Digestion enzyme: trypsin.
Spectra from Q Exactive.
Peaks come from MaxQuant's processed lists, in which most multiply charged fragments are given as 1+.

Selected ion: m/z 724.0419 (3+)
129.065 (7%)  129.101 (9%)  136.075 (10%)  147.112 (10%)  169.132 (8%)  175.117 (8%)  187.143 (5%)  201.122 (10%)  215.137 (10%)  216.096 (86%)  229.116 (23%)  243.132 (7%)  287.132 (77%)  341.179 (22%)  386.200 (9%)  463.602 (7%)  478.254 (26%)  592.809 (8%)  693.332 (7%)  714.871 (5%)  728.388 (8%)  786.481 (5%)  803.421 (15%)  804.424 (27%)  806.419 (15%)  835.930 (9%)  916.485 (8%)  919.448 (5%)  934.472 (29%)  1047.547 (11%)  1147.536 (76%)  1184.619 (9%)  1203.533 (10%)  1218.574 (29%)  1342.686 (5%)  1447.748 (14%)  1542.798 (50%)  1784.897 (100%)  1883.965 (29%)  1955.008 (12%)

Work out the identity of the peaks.
y(1)-18 (129.10), y(1) (147.11), IT-28 internal (187.14), SL internal (201.12), IT internal (215.14), b(2) (216.10), b(3) (287.13), b(4) (386.20), y(10)^2 (592.81), y(6) (693.33), y(13)^2 (728.39), y(7) (806.42), y(15)^2 (835.93), y(8) (934.47), y(10) (1184.62), y(12) (1342.69), y(14) (1542.80), y(16) (1784.90), y(17) (1883.97), y(18) (1955.01)

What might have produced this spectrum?
TNAVNQSLASHIQITQSTEK
Confidence: confident, 99%

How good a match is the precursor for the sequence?
With a calculated m/z of 724.0415, the error comes to +0.6 ppm.

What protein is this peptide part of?
Protein SWOLLEN 1 (SWO1, F4JP43), residues 894 to 913 (other genes whose proteins hold it: 5).